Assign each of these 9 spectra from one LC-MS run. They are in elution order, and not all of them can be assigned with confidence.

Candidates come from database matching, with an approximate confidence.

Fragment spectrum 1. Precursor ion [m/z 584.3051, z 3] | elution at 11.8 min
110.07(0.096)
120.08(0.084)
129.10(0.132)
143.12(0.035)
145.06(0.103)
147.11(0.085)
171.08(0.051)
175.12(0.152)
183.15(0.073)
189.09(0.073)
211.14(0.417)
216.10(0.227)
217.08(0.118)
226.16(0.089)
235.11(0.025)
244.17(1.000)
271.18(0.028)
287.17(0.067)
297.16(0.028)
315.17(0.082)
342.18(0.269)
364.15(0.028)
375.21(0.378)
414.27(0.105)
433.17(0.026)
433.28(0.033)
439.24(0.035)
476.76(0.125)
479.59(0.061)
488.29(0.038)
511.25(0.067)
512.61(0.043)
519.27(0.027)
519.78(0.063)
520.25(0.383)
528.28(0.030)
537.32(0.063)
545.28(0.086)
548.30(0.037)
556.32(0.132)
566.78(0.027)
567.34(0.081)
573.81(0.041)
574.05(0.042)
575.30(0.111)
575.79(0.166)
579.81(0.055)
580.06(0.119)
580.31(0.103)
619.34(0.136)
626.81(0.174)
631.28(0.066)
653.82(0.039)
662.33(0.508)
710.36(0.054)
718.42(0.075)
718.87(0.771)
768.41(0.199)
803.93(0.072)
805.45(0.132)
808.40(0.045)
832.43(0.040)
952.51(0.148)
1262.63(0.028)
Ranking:
1) SGAVLAYHGGRDYTKR (prob. 99%)
Precursor error: +1.4 ppm | Bonds covered: 9 of 15
Assigned peaks:
| m/z | ion |
|---|---|
| 718.87 | y12^2+ |
| 662.33 | y11^2+ |
| 216.10 | b3 |
| 768.41 | y13^2+ |
| 626.81 | y10^2+ |
| 175.12 | y1 |
| 476.76 | y8^2+ |
| 145.06 | b2 |
| 110.07 | immonium H |
| 545.28 | y9^2+ |
| 315.17 | b4 |
| 803.93 | y14^2+ |
| 287.17 | a4 |
| 710.36 | y12-17^2+ |
| 512.61 | y13^3+ |
| 832.43 | y15^2+ |
| 653.82 | y11-17^2+ |
| 439.24 | y7-18^2+ |

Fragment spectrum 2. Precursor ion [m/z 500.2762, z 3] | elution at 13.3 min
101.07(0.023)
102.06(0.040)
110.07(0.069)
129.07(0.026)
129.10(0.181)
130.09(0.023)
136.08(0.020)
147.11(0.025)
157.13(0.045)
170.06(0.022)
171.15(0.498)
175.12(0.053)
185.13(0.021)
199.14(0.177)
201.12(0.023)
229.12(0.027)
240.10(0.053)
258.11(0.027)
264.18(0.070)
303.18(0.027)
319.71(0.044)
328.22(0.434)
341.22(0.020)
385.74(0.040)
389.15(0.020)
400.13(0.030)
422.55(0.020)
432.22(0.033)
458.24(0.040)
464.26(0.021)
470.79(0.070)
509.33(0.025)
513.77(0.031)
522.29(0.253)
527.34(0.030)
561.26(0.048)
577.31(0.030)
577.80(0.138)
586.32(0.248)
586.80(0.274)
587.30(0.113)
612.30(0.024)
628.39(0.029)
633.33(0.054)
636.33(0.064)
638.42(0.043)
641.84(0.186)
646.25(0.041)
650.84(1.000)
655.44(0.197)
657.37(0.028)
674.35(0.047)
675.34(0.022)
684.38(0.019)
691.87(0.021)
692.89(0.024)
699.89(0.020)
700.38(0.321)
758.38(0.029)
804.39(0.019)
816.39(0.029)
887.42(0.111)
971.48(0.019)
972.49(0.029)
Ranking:
1) VVEQCGLDPVRRK (prob. 99%)
Precursor error: -1.2 ppm | Bonds covered: 8 of 12
Assigned peaks:
| m/z | ion |
|---|---|
| 650.84 | y11^2+ |
| 171.15 | a2 |
| 328.22 | y5^2+ |
| 700.38 | y12^2+ |
| 522.29 | y9^2+ |
| 586.32 | y10^2+ |
| 655.44 | y5 |
| 641.84 | y11-18^2+ |
| 129.10 | y1-18 |
| 199.14 | b2 |
| 470.79 | y8^2+ |
| 240.10 | int. EQ-18 |
| 319.71 | y5-17^2+ |
| 102.06 | immonium E |
| 385.74 | y6^2+ |
| 577.31 | y10-18^2+ |
| 258.11 | int. EQ |
| 229.12 | int. VE |
| 147.11 | y1 |
| 509.33 | int. PVRR |
| 130.09 | y1-17 |
| 101.07 | immonium Q |
| 201.12 | int. VE-28 |
| 691.87 | y12-17^2+ |
| 389.15 | int. CGLD |

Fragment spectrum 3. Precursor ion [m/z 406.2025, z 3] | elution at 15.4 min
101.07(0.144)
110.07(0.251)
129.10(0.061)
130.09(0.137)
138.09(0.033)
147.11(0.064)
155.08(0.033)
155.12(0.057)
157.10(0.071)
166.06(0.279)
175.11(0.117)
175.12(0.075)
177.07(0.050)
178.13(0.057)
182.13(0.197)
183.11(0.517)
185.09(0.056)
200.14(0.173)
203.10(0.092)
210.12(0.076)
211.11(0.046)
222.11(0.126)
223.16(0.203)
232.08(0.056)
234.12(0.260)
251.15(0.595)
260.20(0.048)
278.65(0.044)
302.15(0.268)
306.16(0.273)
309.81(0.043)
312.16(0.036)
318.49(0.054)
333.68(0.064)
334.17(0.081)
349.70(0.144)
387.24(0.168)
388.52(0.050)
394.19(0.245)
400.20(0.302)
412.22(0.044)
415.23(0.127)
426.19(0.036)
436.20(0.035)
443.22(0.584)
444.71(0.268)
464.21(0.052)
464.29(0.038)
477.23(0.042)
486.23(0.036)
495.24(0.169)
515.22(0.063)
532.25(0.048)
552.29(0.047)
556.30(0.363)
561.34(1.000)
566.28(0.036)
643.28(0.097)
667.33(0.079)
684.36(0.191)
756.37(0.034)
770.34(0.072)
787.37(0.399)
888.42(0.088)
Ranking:
1) QVTTCQLHMR (prob. 99%)
Precursor error: +0.3 ppm | Bonds covered: 8 of 9
Assigned peaks:
| m/z | ion |
|---|---|
| 251.15 | int. LH |
| 443.22 | y3 |
| 787.37 | y6 |
| 556.30 | y4 |
| 400.20 | precursor-18^3+ |
| 306.16 | y2 |
| 444.71 | y7^2+ |
| 110.07 | immonium H |
| 394.19 | y6^2+ |
| 223.16 | int. LH-28 |
| 684.36 | y5 |
| 200.14 | a2 |
| 495.24 | y8^2+ |
| 101.07 | a1 |
| 222.11 | y3^2+ |
| 175.11 | int. TT-28 |
| 643.28 | b6-18 |
| 203.10 | int. TT |
| 888.42 | y7 |
| 334.17 | y5-17^2+ |
| 667.33 | y5-17 |
| 210.12 | b2-18 |
| 175.12 | y1 |
| 770.34 | y6-17 |
| 515.22 | b5-18 |
| 185.09 | int. TT-18 |
| 232.08 | int. CQ |
| 211.11 | b2-17 |
| 278.65 | y4^2+ |
| 412.22 | b4-18 |
| 312.16 | b3-17 |
| 486.23 | y8-18^2+ |
| 426.19 | y3-17 |
| 436.20 | y7-17^2+ |
| 756.37 | b7-18 |

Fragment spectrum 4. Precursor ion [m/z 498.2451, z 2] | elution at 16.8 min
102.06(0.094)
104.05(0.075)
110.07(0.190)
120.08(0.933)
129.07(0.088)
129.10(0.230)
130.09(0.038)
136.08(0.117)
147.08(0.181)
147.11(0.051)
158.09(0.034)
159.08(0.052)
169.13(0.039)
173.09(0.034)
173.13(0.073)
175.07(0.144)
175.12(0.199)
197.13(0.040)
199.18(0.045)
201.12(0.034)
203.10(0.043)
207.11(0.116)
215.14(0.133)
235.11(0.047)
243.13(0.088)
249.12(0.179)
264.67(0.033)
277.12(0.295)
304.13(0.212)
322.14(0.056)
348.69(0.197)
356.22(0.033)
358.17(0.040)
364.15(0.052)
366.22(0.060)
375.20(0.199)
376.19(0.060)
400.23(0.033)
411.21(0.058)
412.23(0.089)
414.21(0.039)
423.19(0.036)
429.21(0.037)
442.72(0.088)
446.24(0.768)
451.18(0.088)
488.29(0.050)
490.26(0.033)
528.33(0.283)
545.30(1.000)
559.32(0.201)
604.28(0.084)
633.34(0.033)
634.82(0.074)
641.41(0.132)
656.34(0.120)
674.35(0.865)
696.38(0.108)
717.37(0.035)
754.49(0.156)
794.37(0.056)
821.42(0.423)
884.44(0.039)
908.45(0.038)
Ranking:
1) SSFEVAAER (prob. 99%)
Precursor error: +3.7 ppm | Bonds covered: 7 of 8
Assigned peaks:
| m/z | ion |
|---|---|
| 545.30 | y5 |
| 120.08 | immonium F |
| 674.35 | y6 |
| 446.24 | y4 |
| 821.42 | y7 |
| 277.12 | int. FE |
| 304.13 | b3-18 |
| 175.12 | y1 |
| 375.20 | y3 |
| 147.08 | a2 |
| 249.12 | int. FE-28 |
| 175.07 | b2 |
| 656.34 | y6-18 |
| 207.11 | int. SF-28 |
| 102.06 | immonium E |
| 451.18 | b4 |
| 376.19 | int. FEV |
| 411.21 | y7^2+ |
| 322.14 | b3 |
| 364.15 | int. SFE |
| 235.11 | int. SF |
| 358.17 | y3-17 |
| 908.45 | y8 |
| 429.21 | y4-17 |
| 423.19 | a4 |
| 158.09 | y1-17 |

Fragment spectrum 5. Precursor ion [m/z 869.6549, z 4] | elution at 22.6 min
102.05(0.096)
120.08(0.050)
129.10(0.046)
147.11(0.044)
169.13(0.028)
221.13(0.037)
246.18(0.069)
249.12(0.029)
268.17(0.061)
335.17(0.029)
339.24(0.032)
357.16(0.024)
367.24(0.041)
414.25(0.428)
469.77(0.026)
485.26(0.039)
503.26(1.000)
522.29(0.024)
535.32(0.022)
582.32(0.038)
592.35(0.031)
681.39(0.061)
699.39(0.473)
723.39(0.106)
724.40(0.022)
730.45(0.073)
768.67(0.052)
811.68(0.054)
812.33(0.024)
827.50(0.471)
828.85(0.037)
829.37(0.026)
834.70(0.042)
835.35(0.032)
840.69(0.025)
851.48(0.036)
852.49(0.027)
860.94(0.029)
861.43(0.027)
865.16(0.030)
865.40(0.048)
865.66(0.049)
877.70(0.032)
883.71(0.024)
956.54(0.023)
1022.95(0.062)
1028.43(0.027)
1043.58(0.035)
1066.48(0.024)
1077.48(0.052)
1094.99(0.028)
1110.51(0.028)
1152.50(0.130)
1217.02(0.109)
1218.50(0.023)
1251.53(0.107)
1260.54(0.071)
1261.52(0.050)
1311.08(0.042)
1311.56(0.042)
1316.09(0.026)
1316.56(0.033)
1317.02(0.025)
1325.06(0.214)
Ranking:
1) FTELDDEREHRLDQMESGDESEPGGLKEVK (prob. 90%)
Precursor error: +1.7 ppm | Bonds covered: 11 of 29
Assigned peaks:
| m/z | ion |
|---|---|
| 827.50 | y8 |
| 414.25 | y8^2+ |
| 1325.06 | b22^2+ |
| 1152.50 | b19^2+ |
| 1217.02 | b20^2+ |
| 1251.53 | b21-18^2+ |
| 102.05 | immonium E |
| 730.45 | y7 |
| 1260.54 | b21^2+ |
| 246.18 | y2 |
| 1022.95 | b16^2+ |
| 811.68 | b20^3+ |
| 768.67 | b19^3+ |
| 1077.48 | b28^3+ |
| 120.08 | immonium F |
| 865.66 | precursor-17^4+ isotope |
| 865.40 | precursor-17^4+ |
| 129.10 | y1-18 |
| 147.11 | y1 |
| 582.32 | int. PGGLKE |
| 221.13 | a2 |
| 1043.58 | y10 |
| 865.16 | precursor-18^4+ |
| 249.12 | b2 |
| 1094.99 | b18^2+ |
| 1110.51 | b29^3+ |
| 469.77 | y9-18^2+ |
| 840.69 | b21^3+ |
| 522.29 | y10^2+ |
| 883.71 | b22^3+ |
| 1066.48 | b17^2+ |
| 956.54 | y9 |

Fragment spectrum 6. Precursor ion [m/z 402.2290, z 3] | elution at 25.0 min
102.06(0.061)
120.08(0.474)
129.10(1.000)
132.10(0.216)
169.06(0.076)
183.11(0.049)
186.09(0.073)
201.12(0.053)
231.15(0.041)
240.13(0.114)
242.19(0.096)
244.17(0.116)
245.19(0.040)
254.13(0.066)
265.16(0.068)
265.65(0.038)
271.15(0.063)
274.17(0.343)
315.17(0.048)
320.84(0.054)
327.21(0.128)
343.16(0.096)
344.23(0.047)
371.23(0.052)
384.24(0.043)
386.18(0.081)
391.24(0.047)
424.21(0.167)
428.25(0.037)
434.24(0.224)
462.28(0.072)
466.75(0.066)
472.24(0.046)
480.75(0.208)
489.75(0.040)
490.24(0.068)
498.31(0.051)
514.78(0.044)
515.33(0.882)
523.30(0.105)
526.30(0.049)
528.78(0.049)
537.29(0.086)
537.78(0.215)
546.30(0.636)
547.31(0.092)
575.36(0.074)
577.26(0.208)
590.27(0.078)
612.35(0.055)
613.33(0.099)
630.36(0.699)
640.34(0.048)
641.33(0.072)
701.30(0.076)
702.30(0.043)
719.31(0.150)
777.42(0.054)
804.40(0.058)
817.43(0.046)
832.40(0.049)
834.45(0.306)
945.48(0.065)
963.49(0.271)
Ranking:
1) LKEGFDNRLL (prob. 99%)
Precursor error: +3.3 ppm | Bonds covered: 9 of 9
Assigned peaks:
| m/z | ion |
|---|---|
| 515.33 | y4 |
| 630.36 | y5 |
| 546.30 | y9^2+ |
| 120.08 | immonium F |
| 834.45 | y7 |
| 963.49 | y8 |
| 132.10 | y1 |
| 537.78 | y9-17^2+ |
| 480.75 | b8^2+ |
| 613.33 | y5-17 |
| 242.19 | b2 |
| 537.29 | b9^2+ |
| 386.18 | int. DNR |
| 945.48 | y8-18 |
| 271.15 | int. NR |
| 102.06 | immonium E |
| 804.40 | b7 |
| 612.35 | y5-18 |
| 777.42 | y6 |
| 371.23 | b3 |
| 498.31 | y4-17 |
| 528.78 | b9-17^2+ |
| 315.17 | int. KEG |
| 472.24 | b8-17^2+ |
| 817.43 | y7-17 |
| 384.24 | int. NRL |
| 245.19 | y2 |
| 428.25 | b4 |

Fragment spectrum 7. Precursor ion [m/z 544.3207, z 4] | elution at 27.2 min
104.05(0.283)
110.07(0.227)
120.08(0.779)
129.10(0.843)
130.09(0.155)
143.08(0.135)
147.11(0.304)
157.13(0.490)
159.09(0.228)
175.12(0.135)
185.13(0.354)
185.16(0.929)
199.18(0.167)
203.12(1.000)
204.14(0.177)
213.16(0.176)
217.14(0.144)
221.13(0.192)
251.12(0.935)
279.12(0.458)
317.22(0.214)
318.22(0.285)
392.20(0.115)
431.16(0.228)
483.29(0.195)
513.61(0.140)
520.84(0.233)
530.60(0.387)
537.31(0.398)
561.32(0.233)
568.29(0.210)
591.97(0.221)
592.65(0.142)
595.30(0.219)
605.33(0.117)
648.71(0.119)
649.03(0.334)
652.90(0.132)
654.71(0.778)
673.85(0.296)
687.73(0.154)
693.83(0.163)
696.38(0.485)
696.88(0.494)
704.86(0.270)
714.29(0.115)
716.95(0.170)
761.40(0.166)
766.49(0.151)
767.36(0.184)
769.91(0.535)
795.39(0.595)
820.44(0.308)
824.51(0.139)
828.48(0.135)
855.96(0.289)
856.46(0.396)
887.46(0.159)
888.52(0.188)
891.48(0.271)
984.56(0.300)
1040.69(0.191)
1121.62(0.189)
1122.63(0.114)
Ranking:
1) LVWEDVKYTPGTLKVVAKK (prob. 90%)
Precursor error: +1.2 ppm | Bonds covered: 8 of 18
Assigned peaks:
| m/z | ion |
|---|---|
| 185.16 | a2 |
| 129.10 | y1-18 |
| 654.71 | y17^3+ |
| 856.46 | b15-18^2+ |
| 147.11 | y1 |
| 520.84 | y10^2+ |
| 159.09 | immonium W |
| 431.16 | int. WED |
| 1040.69 | y10 |
| 888.52 | y16^2+ |
| 213.16 | b2 |
| 716.95 | y13^2+ |
| 130.09 | y1-17 |
| 687.73 | y18^3+ |
| 766.49 | y14^2+ |
| 652.90 | y12^2+ |

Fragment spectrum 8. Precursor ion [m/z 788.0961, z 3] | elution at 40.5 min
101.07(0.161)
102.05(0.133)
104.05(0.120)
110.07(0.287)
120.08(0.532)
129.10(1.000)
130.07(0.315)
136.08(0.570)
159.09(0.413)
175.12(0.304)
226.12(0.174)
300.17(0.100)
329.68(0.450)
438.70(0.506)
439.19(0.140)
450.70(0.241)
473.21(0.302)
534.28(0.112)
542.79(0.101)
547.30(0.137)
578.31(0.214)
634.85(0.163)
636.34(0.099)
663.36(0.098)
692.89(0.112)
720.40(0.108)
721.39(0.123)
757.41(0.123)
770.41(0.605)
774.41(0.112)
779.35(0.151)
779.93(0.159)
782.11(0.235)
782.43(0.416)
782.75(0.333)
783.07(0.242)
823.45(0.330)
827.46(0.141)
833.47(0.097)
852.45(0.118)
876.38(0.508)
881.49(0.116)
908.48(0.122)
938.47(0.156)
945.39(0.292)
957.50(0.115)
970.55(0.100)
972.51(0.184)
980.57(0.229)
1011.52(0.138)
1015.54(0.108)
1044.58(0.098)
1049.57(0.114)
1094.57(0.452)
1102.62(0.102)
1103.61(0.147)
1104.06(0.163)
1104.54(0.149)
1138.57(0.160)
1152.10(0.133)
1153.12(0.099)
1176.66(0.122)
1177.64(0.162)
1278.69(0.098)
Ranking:
1) RVMRDQGGLAAIGVDYLQLMR (prob. 90%)
Precursor error: +10.8 ppm | Bonds covered: 10 of 20
Assigned peaks:
| m/z | ion |
|---|---|
| 770.41 | b15^2+ |
| 136.08 | immonium Y |
| 120.08 | b2-17^2+ |
| 1094.57 | y9 |
| 329.68 | b5^2+ |
| 823.45 | y6 |
| 175.12 | y1 |
| 578.31 | b11^2+ |
| 972.51 | b18^2+ |
| 634.85 | b12^2+ |
| 101.07 | immonium Q |
| 1138.57 | b11-17 |
| 779.93 | y15-18^2+ |
| 938.47 | y7 |
| 547.30 | y4 |
| 908.48 | b17^2+ |
| 104.05 | immonium M |
| 534.28 | b10-17^2+ |
| 542.79 | b10^2+ |
| 663.36 | b13^2+ |
| 1278.69 | y11 |

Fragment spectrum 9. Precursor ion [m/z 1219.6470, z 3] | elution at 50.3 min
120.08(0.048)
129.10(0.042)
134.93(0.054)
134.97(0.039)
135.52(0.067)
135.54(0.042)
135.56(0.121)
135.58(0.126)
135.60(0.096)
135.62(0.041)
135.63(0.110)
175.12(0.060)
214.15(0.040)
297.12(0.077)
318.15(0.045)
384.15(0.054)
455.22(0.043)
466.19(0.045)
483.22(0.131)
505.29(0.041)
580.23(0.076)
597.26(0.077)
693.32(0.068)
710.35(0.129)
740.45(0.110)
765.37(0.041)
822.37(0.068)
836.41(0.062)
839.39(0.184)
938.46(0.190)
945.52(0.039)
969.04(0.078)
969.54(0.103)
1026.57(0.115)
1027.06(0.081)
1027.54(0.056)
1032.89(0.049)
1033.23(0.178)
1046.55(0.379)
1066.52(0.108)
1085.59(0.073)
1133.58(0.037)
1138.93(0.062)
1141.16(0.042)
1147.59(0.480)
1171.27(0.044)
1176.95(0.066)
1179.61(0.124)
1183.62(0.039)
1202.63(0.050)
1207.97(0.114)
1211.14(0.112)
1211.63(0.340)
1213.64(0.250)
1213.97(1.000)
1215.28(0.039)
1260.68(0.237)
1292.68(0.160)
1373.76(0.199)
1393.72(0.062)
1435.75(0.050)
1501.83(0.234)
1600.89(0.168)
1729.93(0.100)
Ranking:
1) QIGFDIIFVTSAPTDDEGRDLLRALGVPMREPK (prob. 60%)
2) none of these (prob. 40%)
Assigned peaks:
| m/z | ion |
|---|---|
| 1213.97 | precursor-17^3+ |
| 1213.64 | precursor-18^3+ |
| 1292.68 | b12 |
| 1026.57 | y9 |
| 740.45 | y13^2+ |
| 969.54 | y17^2+ isotope |
| 969.04 | y17^2+ |
| 1176.95 | y32^3+ |
| 1435.75 | y26^2+ |
| 1202.63 | b22^2+ |
| 120.08 | immonium F |
| 129.10 | y1-18 |
| 505.29 | y9-17^2+ |
| 214.15 | a2 |

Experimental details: Source species: Akkermansia muciniphila ATCC BAA-835. Digested with trypsin. Instrument: Orbitrap Exploris 480 (fragmentation by HCD).